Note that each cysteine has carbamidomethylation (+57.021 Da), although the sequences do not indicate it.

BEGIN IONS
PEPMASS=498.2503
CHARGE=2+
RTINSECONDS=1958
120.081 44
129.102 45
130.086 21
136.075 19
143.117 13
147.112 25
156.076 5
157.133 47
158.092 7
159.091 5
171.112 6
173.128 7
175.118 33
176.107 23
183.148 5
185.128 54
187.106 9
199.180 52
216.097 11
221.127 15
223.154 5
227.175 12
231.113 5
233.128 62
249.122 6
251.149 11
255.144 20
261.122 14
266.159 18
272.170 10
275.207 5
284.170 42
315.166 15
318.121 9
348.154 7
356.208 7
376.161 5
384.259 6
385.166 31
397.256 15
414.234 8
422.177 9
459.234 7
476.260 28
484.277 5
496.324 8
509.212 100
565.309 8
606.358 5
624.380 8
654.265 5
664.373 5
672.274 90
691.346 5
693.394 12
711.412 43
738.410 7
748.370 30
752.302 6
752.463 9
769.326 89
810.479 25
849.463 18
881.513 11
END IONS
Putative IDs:
- LLPYSSCR (very strong)
Elemental formula: C43H70N12O13S
Explained intensity: 37%
Protein match: Inner nuclear membrane protein Man1 (Lemd3, Q9WU40)
Location: 250-257
Taxon: Mus musculus
Neutral mass: 994.486 Da
Residues whose order the peaks leave open: S6-C7
Peak assignments: y1 +R = 175.118, y3 +SC = 422.177, y4 +S = 509.212, y5 +Y = 672.274, y6 +P = 769.326, y6 2+ = 385.166, b2 +LL = 227.175, y1-NH3 = 158.092, y2-NH3 = 318.121, y5-H2O = 654.265, y6-NH3 = 752.302, y6-H2O 2+ = 376.161, a2 = 199.180, internal-PYS = 348.154, imm Y = 136.075

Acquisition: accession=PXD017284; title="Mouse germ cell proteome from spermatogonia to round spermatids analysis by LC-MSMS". Derived from Mus musculus. Sample conditions: material: male germ cells; fraction: fraction 5. Digested with trypsin. Setup: Q Exactive HF, HCD.